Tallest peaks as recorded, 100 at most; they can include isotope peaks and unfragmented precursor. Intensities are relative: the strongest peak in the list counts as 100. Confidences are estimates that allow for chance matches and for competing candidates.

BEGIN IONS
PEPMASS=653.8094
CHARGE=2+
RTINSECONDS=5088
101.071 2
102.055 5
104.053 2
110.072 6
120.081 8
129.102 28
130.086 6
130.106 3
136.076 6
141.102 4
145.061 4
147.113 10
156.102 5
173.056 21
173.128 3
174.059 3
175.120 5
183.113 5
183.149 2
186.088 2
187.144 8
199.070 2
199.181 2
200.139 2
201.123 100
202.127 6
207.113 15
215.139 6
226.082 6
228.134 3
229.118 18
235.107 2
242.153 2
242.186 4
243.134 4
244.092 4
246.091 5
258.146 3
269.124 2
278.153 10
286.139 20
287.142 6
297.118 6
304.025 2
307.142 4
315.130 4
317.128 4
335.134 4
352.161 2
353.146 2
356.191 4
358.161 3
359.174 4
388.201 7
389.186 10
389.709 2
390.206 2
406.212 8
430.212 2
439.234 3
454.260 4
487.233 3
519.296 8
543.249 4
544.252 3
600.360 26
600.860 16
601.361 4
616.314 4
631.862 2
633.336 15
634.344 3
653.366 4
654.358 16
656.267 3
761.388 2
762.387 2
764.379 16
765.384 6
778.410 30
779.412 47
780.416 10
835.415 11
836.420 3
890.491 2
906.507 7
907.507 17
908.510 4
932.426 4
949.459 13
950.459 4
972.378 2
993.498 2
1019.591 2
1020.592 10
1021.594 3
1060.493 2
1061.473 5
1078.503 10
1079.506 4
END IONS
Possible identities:
1. DIENAMNLQMK (99%)
Monoisotopic mass: 1305.6057 Da; Precursor error: -1.1 ppm; Cleavages seen: 9 of 10; From protein: Mec-2 family protein (HCBAA847_1951, A0AAI8MPP6); Protein's organism: Helicobacter cinaedi; Observed mass: 1305.604 Da; Order taken from the database: D1-I2
Peaks accounted for: 147.113 -> y1 | 278.153 -> y2 | 406.212 -> y3 | 519.296 -> y4 | 633.336 -> y5 | 764.379 -> y6 | 835.415 -> y7 | 949.459 -> y8 | 1078.503 -> y9 | 229.118 -> b2 | 358.161 -> b3 | 129.102 -> y1-H2O | 130.086 -> y1-NH3 | 388.201 -> y3-H2O | 389.186 -> y3-NH3 | 616.314 -> y5-NH3 | 932.426 -> y8-NH3 | 1060.493 -> y9-H2O | 1061.473 -> y9-NH3 | 656.267 -> b6-H2O | 201.123 -> a2 | 297.118 -> internal-ENA-H2O | 315.130 -> internal-ENA | 317.128 -> internal-NAM | 356.191 -> internal-NLQ | 359.174 -> internal-MNL | 430.212 -> internal-AMNL | 487.233 -> internal-MNLQ | 101.071 -> Imm-Q | 102.055 -> Imm-E | 104.053 -> Imm-M | 130.106 -> y1-H2O iso1 | 202.127 -> a2 iso1 | 634.344 -> y5 iso1 | 765.384 -> y6 iso1 | 836.420 -> y7 iso1 | 950.459 -> y8 iso1 | 1079.506 -> y9 iso1

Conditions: The analysed material came from Helicobacter cinaedi CCUG 18818 = ATCC BAA-847. Experimental condition: strain: ATCC BAA-847. The protein sample was treated with trypsin for digestion. MS instrument: Q Exactive HF.